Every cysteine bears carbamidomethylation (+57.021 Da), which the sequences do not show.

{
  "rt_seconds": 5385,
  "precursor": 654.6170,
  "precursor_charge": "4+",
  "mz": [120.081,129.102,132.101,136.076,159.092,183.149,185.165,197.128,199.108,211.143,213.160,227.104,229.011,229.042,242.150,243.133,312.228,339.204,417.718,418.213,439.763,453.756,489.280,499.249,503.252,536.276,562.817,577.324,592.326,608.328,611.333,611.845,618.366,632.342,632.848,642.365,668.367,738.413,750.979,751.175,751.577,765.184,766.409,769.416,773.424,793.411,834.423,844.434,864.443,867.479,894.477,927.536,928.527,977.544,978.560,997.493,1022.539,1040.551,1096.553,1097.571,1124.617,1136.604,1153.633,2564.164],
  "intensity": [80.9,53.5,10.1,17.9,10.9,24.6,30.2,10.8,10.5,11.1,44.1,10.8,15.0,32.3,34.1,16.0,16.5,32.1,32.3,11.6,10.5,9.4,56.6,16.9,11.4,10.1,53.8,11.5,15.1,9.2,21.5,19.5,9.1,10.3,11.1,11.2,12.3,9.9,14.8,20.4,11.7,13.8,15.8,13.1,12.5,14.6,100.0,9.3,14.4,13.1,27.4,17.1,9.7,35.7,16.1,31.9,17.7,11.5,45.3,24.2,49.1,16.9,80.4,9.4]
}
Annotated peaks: 120.081 -> F immonium, 132.101 -> y1, 242.150 -> y2-H2O, 243.133 -> y2-NH3, 339.204 -> int PLQ, 453.756 -> b8++, 489.280 -> b9++, 562.817 -> b10++, 577.324 -> y10++, 611.333 -> b11++, 632.342 -> y11-H2O++, 632.848 -> y11-NH3++, 927.536 -> y8, 977.544 -> b9, 1022.539 -> b18++, 1124.617 -> b10, 1136.604 -> y10-NH3, 1153.633 -> y10
Peptide call: KHQTLQGLAFPLQPEAQRALQQL
Match confidence: good, 90%
PTMs: none
Molecular formula: C117H191N35O33
Mass error: +1.7 ppm
Backbone bonds with an ion: 8 of 22
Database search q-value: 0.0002
Source protein: Twinfilin-2 (TWF2, Q6IBS0)
Residues: 171-193
Taxon: Homo sapiens
Neutral mass: 2614.439 Da
Residues the ladder does not order: K1-L8, L12-Q13, P14-E15, A16-R18, A19-Q22

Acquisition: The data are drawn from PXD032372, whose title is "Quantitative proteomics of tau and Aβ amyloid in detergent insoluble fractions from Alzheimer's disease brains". Species sampled: Homo sapiens. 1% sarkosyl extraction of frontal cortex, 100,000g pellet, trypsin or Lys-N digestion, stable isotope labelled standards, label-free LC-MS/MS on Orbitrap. Sample conditions: material: frontal cortex; clinical group: Alzheimer's disease. Proteolysis was carried out with Lys-N. These are HCD spectra acquired on Orbitrap Eclipse.